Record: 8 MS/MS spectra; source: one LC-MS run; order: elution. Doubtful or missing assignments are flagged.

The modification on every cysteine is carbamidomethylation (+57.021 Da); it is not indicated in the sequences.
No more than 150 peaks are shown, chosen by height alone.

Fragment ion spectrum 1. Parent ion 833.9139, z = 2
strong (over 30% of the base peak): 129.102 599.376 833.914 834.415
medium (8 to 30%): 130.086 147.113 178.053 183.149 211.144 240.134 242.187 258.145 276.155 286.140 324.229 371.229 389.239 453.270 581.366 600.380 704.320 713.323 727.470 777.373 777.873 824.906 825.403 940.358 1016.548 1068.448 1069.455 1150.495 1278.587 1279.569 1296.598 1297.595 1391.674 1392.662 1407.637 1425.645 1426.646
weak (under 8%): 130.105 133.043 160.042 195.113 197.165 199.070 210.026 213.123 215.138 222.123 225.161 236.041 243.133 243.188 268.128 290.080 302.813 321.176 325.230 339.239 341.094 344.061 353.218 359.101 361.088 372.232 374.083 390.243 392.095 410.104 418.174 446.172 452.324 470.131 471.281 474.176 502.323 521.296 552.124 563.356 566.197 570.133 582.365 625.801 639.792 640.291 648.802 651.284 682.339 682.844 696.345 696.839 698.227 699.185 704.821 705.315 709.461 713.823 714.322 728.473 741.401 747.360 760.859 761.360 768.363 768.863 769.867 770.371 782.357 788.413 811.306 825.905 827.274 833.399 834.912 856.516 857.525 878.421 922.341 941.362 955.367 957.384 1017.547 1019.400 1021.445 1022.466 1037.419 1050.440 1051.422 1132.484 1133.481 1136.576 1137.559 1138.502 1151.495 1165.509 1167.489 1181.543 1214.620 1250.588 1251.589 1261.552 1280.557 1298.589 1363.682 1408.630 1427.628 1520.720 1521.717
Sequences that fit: {"KEYEQSESSPLELK": 0.25, "something else": 0.75}
Ions assigned: [(147.11, "y1"), (389.24, "y3"), (502.32, "y4"), (599.38, "y5"), (769.87, "y13^2"), (258.15, "b2"), (1068.45, "b9"), (1165.51, "b10"), (1278.59, "b11"), (639.79, "b11^2"), (1407.64, "b12"), (704.32, "b12^2"), (1520.72, "b13"), (760.86, "b13^2"), (129.10, "y1-H2O"), (130.09, "y1-NH3"), (242.19, "y2-H2O"), (371.23, "y3-H2O"), (581.37, "y5-H2O"), (1391.67, "y12-H2O"), (696.35, "y12-H2O^2"), (240.13, "b2-H2O"), (1050.44, "b9-H2O"), (1051.42, "b9-NH3"), (1261.55, "b11-NH3"), (1250.59, "a11"), (824.91, "precursor-H2O^2"), (825.40, "precursor-NH3^2"), (833.91, "precursor^2"), (453.27, "int PLEL"), (130.11, "y1-H2O+i"), (243.19, "y2-H2O+i"), (372.23, "y3-H2O+i"), (390.24, "y3+i"), (582.37, "y5-H2O+i"), (600.38, "y5+i"), (640.29, "b11^2+i"), (704.82, "b12^2+i"), (761.36, "b13^2+i"), (770.37, "y13^2+i"), (825.91, "precursor-NH3^2+i"), (834.42, "precursor^2+i"), (834.91, "precursor^2+2i"), (1069.46, "b9+i"), (1251.59, "a11+i"), (1408.63, "b12+i"), (1521.72, "b13+i")]

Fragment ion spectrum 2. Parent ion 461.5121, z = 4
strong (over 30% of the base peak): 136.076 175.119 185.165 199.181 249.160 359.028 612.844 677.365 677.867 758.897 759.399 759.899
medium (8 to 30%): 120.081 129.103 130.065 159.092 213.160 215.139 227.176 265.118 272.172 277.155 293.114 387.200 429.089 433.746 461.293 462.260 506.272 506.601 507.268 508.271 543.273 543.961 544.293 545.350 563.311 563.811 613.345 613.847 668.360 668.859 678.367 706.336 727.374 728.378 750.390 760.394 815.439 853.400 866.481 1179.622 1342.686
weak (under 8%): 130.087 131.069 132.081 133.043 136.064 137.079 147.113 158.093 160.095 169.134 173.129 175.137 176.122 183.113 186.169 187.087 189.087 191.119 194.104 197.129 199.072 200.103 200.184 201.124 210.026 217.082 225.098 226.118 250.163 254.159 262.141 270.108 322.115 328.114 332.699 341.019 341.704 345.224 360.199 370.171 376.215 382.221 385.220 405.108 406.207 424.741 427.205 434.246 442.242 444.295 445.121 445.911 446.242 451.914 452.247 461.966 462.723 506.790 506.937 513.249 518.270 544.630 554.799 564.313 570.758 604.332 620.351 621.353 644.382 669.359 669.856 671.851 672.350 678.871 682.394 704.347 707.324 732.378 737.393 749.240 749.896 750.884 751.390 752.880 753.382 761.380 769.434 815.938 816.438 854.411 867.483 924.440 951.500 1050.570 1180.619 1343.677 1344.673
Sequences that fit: {"VIIYEVNKRPSGVPDR isolated at M+1": 0.99}
Calculated monoisotopic mass: 1841.0159 Da; Cleavages seen: 9 of 15; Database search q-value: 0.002; Species: Homo sapiens; Stretches of unproven order: V1-I2, N7-K8, P10-V13, P14-D15
Ions assigned: [(175.12, "y1"), (387.20, "y3"), (194.10, "y3^2"), (727.37, "y7"), (442.24, "y8^2"), (563.31, "y10^2"), (612.84, "y11^2"), (677.37, "y12^2"), (451.91, "y12^3"), (758.90, "y13^2"), (506.27, "y13^3"), (815.44, "y14^2"), (543.96, "y14^3"), (213.16, "b2"), (158.09, "y1-NH3"), (370.17, "y3-NH3"), (554.80, "y10-NH3^2"), (604.33, "y11-NH3^2"), (668.36, "y12-H2O^2"), (668.86, "y12-NH3^2"), (749.90, "y13-H2O^2"), (750.39, "y13-NH3^2"), (185.17, "a2"), (169.13, "int VP-CO"), (197.13, "int VP"), (199.18, "int II-CO"), (227.18, "int II"), (249.16, "int IY-CO"), (254.16, "int RP"), (265.12, "int YE-CO"), (277.16, "int IY"), (293.11, "int YE"), (136.08, "Imm-Y"), (137.08, "Imm-Y+i"), (176.12, "y1+i"), (186.17, "a2+i"), (200.18, "int II-CO+i"), (250.16, "int IY-CO+i"), (452.25, "y12^3+i"), (544.29, "y14^3+i"), (544.63, "y14^3+2i"), (563.81, "y10^2+i"), (564.31, "y10^2+2i"), (613.35, "y11^2+i"), (613.85, "y11^2+2i"), (669.36, "y12-NH3^2+i"), (669.86, "y12-NH3^2+2i"), (677.87, "y12^2+i"), (678.37, "y12^2+2i"), (678.87, "y12^2+3i"), (728.38, "y7+i"), (759.40, "y13^2+i"), (759.90, "y13^2+2i"), (760.39, "y13^2+3i"), (815.94, "y14^2+i"), (816.44, "y14^2+2i")]

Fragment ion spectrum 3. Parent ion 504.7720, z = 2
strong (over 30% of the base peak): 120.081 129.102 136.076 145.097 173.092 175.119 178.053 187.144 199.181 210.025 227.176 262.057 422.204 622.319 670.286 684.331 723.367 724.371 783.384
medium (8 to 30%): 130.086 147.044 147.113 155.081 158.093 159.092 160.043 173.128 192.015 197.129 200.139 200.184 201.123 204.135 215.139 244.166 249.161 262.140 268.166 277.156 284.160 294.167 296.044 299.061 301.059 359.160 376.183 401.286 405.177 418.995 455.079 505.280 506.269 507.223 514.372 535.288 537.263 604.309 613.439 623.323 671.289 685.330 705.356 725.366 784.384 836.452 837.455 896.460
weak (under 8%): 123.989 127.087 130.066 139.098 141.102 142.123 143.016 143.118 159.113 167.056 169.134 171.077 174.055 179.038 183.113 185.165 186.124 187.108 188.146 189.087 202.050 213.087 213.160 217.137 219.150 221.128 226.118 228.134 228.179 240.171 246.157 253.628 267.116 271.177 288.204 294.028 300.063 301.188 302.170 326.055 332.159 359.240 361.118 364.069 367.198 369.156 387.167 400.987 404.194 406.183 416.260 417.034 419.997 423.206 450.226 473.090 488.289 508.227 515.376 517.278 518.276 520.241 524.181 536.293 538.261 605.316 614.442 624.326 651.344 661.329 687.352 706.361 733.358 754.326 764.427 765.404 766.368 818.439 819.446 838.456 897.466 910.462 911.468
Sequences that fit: {"ATITSLW[Dioxidation]GK": 0.90}
Calculated monoisotopic mass: 1007.5288 Da; Cleavages seen: 7 of 8; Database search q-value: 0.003; Stretches of unproven order: A1-T2
Ions assigned: [(147.11, "y1"), (204.14, "y2"), (422.20, "y3"), (535.29, "y4"), (622.32, "y5"), (723.37, "y6"), (836.45, "y7"), (173.09, "b2"), (129.10, "y1-H2O"), (130.09, "y1-NH3"), (186.12, "y2-H2O"), (187.11, "y2-NH3"), (404.19, "y3-H2O"), (405.18, "y3-NH3"), (517.28, "y4-H2O"), (604.31, "y5-H2O"), (705.36, "y6-H2O"), (818.44, "y7-H2O"), (155.08, "b2-H2O"), (268.17, "b3-H2O"), (145.10, "a2"), (284.16, "int ITS-H2O"), (302.17, "int ITS"), (520.24, "int TSLW[Dioxidation]"), (159.09, "Imm-W"), (406.18, "y3-NH3+i"), (423.21, "y3+i"), (536.29, "y4+i"), (605.32, "y5-H2O+i"), (623.32, "y5+i"), (624.33, "y5+2i"), (706.36, "y6-H2O+i"), (724.37, "y6+i"), (819.45, "y7-H2O+i"), (837.46, "y7+i"), (838.46, "y7+2i")]

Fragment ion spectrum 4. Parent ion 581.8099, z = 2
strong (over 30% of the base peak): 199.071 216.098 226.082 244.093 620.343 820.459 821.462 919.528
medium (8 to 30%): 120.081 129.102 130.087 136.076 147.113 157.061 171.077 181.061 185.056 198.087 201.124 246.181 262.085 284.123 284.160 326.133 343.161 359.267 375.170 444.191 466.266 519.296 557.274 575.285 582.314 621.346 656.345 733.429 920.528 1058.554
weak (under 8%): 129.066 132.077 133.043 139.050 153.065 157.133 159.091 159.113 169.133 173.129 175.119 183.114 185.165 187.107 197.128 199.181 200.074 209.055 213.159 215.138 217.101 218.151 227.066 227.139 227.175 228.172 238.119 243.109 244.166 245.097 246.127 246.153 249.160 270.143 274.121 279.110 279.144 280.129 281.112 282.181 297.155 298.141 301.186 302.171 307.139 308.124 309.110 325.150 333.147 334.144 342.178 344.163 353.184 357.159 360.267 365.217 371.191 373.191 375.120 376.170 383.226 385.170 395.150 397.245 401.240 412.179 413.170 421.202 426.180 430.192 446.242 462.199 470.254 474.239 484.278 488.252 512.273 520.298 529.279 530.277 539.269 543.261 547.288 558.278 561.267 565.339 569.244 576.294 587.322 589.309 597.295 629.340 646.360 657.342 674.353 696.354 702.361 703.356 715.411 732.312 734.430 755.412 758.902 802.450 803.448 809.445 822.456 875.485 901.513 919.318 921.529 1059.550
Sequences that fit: {"N[Deamidated]QVSLTCLVK": 0.80, "NQ[Deamidated]VSLTCLVK": 0.20}
The fragments leave the site open.
Ions assigned, taking the likeliest candidate: [(147.11, "y1"), (246.18, "y2"), (359.27, "y3"), (519.30, "y4"), (620.34, "y5"), (733.43, "y6"), (820.46, "y7"), (919.53, "y8"), (244.09, "b2"), (343.16, "b3"), (430.19, "b4"), (129.10, "y1-H2O"), (130.09, "y1-NH3"), (228.17, "y2-H2O"), (715.41, "y6-H2O"), (802.45, "y7-H2O"), (901.51, "y8-H2O"), (226.08, "b2-H2O"), (227.07, "b2-NH3"), (325.15, "b3-H2O"), (326.13, "b3-NH3"), (412.18, "b4-H2O"), (413.17, "b4-NH3"), (216.10, "a2"), (159.11, "int VS-CO"), (173.13, "int SL-CO"), (183.11, "int SL-H2O"), (185.17, "int LV-CO"), (187.11, "int VS"), (197.13, "int LT-H2O"), (201.12, "int SL"), (213.16, "int LV"), (215.14, "int LT"), (246.13, "int CL-CO"), (262.09, "int TC"), (274.12, "int CL"), (284.16, "int SLT-H2O"), (302.17, "int SLT"), (357.16, "int LTC-H2O"), (373.19, "int CLV"), (375.17, "int LTC"), (401.24, "int VSLT"), (462.20, "int SLTC"), (474.24, "int TCLV"), (488.25, "int LTCL"), (133.04, "Imm-C(cam)"), (217.10, "a2+i"), (245.10, "b2+i"), (344.16, "b3+i"), (360.27, "y3+i"), (376.17, "int LTC+i"), (520.30, "y4+i"), (621.35, "y5+i"), (734.43, "y6+i"), (803.45, "y7-H2O+i"), (821.46, "y7+i"), (920.53, "y8+i"), (921.53, "y8+2i")]

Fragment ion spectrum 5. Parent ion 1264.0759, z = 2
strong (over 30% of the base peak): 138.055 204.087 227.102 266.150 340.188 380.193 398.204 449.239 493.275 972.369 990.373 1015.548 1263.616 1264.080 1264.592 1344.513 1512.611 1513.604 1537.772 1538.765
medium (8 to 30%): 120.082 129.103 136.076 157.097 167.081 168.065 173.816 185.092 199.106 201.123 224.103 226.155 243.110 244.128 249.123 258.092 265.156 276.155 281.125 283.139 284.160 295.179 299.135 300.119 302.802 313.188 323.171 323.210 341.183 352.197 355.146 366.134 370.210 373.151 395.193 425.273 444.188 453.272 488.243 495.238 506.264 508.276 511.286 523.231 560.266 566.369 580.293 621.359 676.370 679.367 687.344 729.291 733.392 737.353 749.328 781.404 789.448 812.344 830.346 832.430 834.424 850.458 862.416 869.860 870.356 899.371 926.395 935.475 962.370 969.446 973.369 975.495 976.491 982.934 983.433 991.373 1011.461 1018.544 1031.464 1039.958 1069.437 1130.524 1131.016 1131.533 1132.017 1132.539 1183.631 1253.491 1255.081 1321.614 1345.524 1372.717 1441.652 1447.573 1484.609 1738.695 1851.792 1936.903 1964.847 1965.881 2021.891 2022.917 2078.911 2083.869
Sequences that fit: {"SCDKTHTCPPCPAPELLGGPSVF": 0.99}
Calculated monoisotopic mass: 2526.1342 Da; Cleavages seen: 11 of 22; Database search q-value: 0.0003; Stretches of unproven order: S1-H6, P9-C11, P12-A13, P14-E15, P20-S21, V22-F23
Ions assigned: [(265.16, "y2"), (449.24, "y4"), (506.26, "y5"), (676.37, "y7"), (789.45, "y8"), (1015.55, "y10"), (1183.63, "y12"), (1537.77, "y15"), (729.29, "b6"), (830.35, "b7"), (990.37, "b8"), (1344.51, "b11"), (1512.61, "b13"), (1738.70, "b15"), (869.86, "b15^2"), (1851.79, "b16"), (926.40, "b16^2"), (1964.85, "b17"), (982.93, "b17^2"), (2021.89, "b18"), (1011.46, "b18^2"), (2078.91, "b19"), (1039.96, "b19^2"), (488.24, "y5-H2O"), (1131.53, "y21-H2O^2"), (812.34, "b7-H2O"), (972.37, "b8-H2O"), (1069.44, "b9-H2O"), (1031.46, "b19-NH3^2"), (1484.61, "a13"), (1255.08, "precursor-H2O^2"), (1264.08, "precursor^2"), (266.15, "int PAP"), (284.16, "int PSV"), (299.14, "int GGPS"), (340.19, "int PEL"), (341.18, "int GPSV"), (355.15, "int CPP"), (395.19, "int PAPE"), (453.27, "int PELL"), (508.28, "int PAPEL"), (523.23, "int PPCPA"), (621.36, "int PAPELL"), (120.08, "Imm-F"), (870.36, "b15^2+i"), (973.37, "b8-H2O+i"), (983.43, "b17^2+i"), (991.37, "b8+i"), (1264.59, "precursor^2+i"), (1345.52, "b11+i"), (1513.60, "b13+i"), (1538.77, "y15+i")]

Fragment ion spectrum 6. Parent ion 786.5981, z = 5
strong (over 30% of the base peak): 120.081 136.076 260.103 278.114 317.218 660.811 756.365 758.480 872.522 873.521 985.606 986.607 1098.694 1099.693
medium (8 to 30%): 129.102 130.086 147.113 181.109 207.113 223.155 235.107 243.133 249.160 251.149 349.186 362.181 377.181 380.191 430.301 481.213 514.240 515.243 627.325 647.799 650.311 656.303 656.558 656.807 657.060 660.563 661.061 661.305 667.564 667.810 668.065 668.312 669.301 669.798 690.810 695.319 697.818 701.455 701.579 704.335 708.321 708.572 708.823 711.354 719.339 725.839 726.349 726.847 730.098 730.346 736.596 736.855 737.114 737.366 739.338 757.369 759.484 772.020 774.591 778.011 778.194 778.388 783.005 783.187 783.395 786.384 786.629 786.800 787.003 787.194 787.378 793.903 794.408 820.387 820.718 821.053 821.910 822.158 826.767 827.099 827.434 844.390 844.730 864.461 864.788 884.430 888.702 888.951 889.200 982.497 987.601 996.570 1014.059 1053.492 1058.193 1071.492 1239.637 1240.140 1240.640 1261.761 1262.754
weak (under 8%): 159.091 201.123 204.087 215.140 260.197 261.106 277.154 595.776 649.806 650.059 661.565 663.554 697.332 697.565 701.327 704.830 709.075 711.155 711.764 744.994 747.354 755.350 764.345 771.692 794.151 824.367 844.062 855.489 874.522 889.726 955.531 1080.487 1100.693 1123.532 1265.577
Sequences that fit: {"SFVHLEPM[Oxidation]S[Formyl]HELPCGHTQTVQAHYILNGGTLLGLK": 0.55, "S[Formyl]FVHLEPM[Oxidation]SHELPCGHTQTVQAHYILNGGTLLGLK": 0.10, "something else": 0.35}
The fragments leave the site open.
Ions assigned, taking the likeliest candidate: [(147.11, "y1"), (260.20, "y2"), (317.22, "y3"), (430.30, "y4"), (701.46, "y7"), (758.48, "y8"), (872.52, "y9"), (985.61, "y10"), (1098.69, "y11"), (1261.76, "y12"), (1014.06, "y19^2"), (794.41, "y22^3"), (1239.64, "y23^2"), (826.77, "y23^3"), (864.46, "y24^3"), (235.11, "b2"), (744.99, "b19^3"), (778.01, "b20^3"), (844.39, "b22^3"), (129.10, "y1-H2O"), (130.09, "y1-NH3"), (855.49, "y9-NH3"), (207.11, "a2"), (783.01, "precursor-H2O^5"), (783.19, "precursor-NH3^5"), (362.18, "int HLE-H2O"), (380.19, "int HLE"), (120.08, "Imm-F"), (136.08, "Imm-Y"), (759.48, "y8+i"), (827.10, "y23^3+i"), (827.43, "y23^3+2i"), (844.73, "b22^3+i"), (864.79, "y24^3+i"), (873.52, "y9+i"), (874.52, "y9+2i"), (986.61, "y10+i"), (987.60, "y10+2i"), (1099.69, "y11+i"), (1100.69, "y11+2i"), (1240.14, "y23^2+i"), (1240.64, "y23^2+2i"), (1262.75, "y12+i")]

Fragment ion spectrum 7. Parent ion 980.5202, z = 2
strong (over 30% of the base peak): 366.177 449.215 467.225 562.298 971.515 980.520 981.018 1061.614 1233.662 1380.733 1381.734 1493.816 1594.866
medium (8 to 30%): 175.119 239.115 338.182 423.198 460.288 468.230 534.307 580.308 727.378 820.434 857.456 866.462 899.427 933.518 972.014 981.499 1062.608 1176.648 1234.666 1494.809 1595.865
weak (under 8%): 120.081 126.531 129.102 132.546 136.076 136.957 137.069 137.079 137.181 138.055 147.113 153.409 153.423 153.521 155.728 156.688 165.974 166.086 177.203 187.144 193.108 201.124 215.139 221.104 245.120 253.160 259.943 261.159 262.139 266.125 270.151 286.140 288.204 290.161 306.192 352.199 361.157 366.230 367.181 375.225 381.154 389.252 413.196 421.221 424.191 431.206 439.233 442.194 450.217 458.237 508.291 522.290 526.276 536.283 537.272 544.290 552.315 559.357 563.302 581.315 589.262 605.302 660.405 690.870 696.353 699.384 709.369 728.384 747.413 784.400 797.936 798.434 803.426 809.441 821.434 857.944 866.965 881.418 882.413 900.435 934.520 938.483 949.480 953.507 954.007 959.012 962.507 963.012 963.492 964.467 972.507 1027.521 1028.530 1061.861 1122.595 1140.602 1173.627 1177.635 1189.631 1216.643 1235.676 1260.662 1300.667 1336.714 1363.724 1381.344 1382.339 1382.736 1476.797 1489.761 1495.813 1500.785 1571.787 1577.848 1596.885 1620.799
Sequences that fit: {"[Formyl]-SLHTLFGDKLCTVATLR": 0.80, "S[Formyl]LHTLFGDKLCTVATLR": 0.05}
The fragments leave the site open.
Species: Homo sapiens
Ions assigned, taking the likeliest candidate: [(175.12, "y1"), (288.20, "y2"), (389.25, "y3"), (460.29, "y4"), (559.36, "y5"), (660.41, "y6"), (820.43, "y7"), (933.52, "y8"), (1061.61, "y9"), (1176.65, "y10"), (1233.66, "y11"), (1380.73, "y12"), (690.87, "y12^2"), (1493.82, "y13"), (747.41, "y13^2"), (1594.87, "y14"), (797.94, "y14^2"), (866.46, "y15^2"), (366.18, "b3"), (467.23, "b4"), (580.31, "b5"), (727.38, "b6"), (784.40, "b7"), (899.43, "b8"), (1027.52, "b9"), (1140.60, "b10"), (1571.79, "b14"), (1216.64, "y11-NH3"), (1476.80, "y13-NH3"), (1577.85, "y14-NH3"), (857.46, "y15-H2O^2"), (857.94, "y15-NH3^2"), (449.22, "b4-H2O"), (562.30, "b5-H2O"), (709.37, "b6-H2O"), (881.42, "b8-H2O"), (1122.60, "b10-H2O"), (201.12, "a2"), (338.18, "a3"), (439.23, "a4"), (552.32, "a5"), (699.38, "a6"), (971.52, "precursor-H2O^2"), (980.52, "precursor^2"), (187.14, "int TL-CO"), (215.14, "int TL"), (221.10, "int HT-H2O"), (239.12, "int HT"), (261.16, "int LF"), (352.20, "int LHT"), (361.16, "int CTV"), (120.08, "Imm-F"), (367.18, "b3+i"), (450.22, "b4-H2O+i"), (468.23, "b4+i"), (563.30, "b5-H2O+i"), (581.32, "b5+i"), (728.38, "b6+i"), (798.43, "y14^2+i"), (821.43, "y7+i"), (866.97, "y15^2+i"), (900.44, "b8+i"), (934.52, "y8+i"), (972.01, "precursor-H2O^2+i"), (972.51, "precursor-H2O^2+2i"), (981.02, "precursor^2+i"), (1028.53, "b9+i"), (1062.61, "y9+i"), (1234.67, "y11+i"), (1235.68, "y11+2i"), (1381.73, "y12+i"), (1382.74, "y12+2i"), (1494.81, "y13+i"), (1495.81, "y13+2i"), (1595.87, "y14+i")]

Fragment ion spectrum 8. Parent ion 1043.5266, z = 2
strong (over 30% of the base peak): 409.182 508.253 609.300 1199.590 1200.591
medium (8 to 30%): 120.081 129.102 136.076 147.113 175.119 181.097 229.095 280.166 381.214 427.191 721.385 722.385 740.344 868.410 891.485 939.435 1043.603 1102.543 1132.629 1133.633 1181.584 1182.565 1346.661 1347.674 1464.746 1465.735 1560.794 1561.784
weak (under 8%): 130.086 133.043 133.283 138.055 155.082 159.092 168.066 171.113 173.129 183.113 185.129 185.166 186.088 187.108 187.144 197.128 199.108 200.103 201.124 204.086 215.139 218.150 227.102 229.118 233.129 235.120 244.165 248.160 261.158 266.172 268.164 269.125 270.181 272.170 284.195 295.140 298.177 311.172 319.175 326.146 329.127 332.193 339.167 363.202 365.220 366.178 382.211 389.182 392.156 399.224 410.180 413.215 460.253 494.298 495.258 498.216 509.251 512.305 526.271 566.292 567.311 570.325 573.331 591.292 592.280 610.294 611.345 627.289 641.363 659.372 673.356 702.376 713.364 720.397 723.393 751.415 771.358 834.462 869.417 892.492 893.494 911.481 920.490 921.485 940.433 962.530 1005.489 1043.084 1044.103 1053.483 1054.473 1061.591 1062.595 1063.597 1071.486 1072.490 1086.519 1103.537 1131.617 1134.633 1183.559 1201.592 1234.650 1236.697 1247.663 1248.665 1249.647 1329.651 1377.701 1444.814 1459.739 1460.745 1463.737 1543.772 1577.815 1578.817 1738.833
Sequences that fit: {"[Carbamyl]-ANPTVTLFPPSSEELQANK": 0.90}
Calculated monoisotopic mass: 2085.0378 Da; Cleavages seen: 15 of 18; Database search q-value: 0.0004; Stretches of unproven order: A1-N2, S11-E13
Ions assigned: [(147.11, "y1"), (261.16, "y2"), (332.19, "y3"), (460.25, "y4"), (573.33, "y5"), (702.38, "y6"), (1005.49, "y9"), (1102.54, "y10"), (1199.59, "y11"), (1346.66, "y12"), (1459.74, "y13"), (1560.79, "y14"), (229.10, "b2"), (326.15, "b3"), (427.19, "b4"), (526.27, "b5"), (129.10, "y1-H2O"), (130.09, "y1-NH3"), (1181.58, "y11-H2O"), (1182.57, "y11-NH3"), (591.29, "y11-H2O^2"), (1329.65, "y12-NH3"), (1543.77, "y14-NH3"), (920.49, "y17-H2O^2"), (409.18, "b4-H2O"), (508.25, "b5-H2O"), (609.30, "b6-H2O"), (610.29, "b6-NH3"), (722.39, "b7-H2O"), (171.11, "int PT-CO"), (173.13, "int TV-CO"), (181.10, "int PT-H2O"), (183.11, "int TV-H2O"), (186.09, "int AN"), (187.14, "int TL-CO"), (197.13, "int TL-H2O"), (199.11, "int PT"), (200.10, "int QA"), (201.12, "int TV"), (215.14, "int TL"), (280.17, "int PTV-H2O"), (298.18, "int PTV"), (399.22, "int PTVT"), (120.08, "Imm-F"), (509.25, "b5-H2O+i"), (723.39, "b7-H2O+i"), (1103.54, "y10+i"), (1183.56, "y11-NH3+i"), (1200.59, "y11+i"), (1201.59, "y11+2i"), (1347.67, "y12+i"), (1460.75, "y13+i"), (1561.78, "y14+i")]

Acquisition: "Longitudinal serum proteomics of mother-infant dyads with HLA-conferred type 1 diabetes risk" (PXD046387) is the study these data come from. The sample analysed here came from Homo sapiens. Serum diluted in 8 M urea, reduced (DTT), alkylated (IAA), trypsin digested, SepPak desalted; 500 ng on EASY-nLC 1200 with 40 cm C18 column, Q Exactive HF, data-dependent top-15 HCD. Sample details: material: cord blood serum; clinical group: HLA-conferred type 1 diabetes risk; time: birth. Enzyme used for proteolysis: trypsin. These are HCD spectra acquired on Q Exactive HF.